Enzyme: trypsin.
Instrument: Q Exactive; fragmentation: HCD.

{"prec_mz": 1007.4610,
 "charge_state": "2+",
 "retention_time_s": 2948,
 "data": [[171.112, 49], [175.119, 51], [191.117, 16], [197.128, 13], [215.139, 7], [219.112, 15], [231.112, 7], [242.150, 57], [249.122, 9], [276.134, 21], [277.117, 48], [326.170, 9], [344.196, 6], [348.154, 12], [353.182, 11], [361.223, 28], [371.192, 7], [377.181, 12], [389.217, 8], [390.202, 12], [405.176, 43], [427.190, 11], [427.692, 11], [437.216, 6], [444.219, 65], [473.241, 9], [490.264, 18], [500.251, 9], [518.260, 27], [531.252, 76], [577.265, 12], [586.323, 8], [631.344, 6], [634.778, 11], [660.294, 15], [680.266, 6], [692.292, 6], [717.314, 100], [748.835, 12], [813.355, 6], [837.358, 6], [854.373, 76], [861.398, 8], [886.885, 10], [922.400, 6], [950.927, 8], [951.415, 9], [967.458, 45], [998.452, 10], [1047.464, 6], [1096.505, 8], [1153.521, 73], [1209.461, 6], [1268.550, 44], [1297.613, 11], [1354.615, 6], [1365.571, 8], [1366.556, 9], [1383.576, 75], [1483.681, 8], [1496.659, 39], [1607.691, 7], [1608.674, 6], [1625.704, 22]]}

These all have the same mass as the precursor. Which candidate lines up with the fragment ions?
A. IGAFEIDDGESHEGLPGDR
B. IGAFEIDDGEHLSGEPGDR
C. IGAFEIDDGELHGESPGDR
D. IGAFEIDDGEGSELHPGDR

C, which is IGAFEIDDGELHGESPGDR. How many b and y ions match? 24 for A, 26 for B, 31 for C and 24 for D.

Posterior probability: 99%
Explained peaks:
mz,ion
171.11,b2
175.12,y1
191.12,int. AF-CO
219.11,int. AF
242.15,b3
249.12,int. FE-CO
276.13,int. GAF
277.12,int. FE
348.15,int. AFE
361.22,a4
389.22,b4
390.20,int. FEI
405.18,int. GAFE
427.19,y4-NH3
437.22,int. GELH
444.22,y4
490.26,a5
500.25,b5-H2O
518.26,b5
531.25,y5
577.27,y11²⁺
631.34,b6
634.78,y12²⁺
660.29,y6
692.29,y13²⁺
717.31,y7
748.84,y14²⁺
813.36,y15²⁺
854.37,y8
861.40,b8
886.89,y16²⁺
922.40,y17²⁺
950.93,y18²⁺
967.46,y9
998.45,p-H2O²⁺
1047.46,b10
1096.51,y10
1153.52,y11
1268.55,y12
1297.61,b12
1354.62,b13
1365.57,y13-H2O
1366.56,y13-NH3
1383.58,y13
1483.68,b14
1496.66,y14
1607.69,y15-H2O
1608.67,y15-NH3
1625.70,y15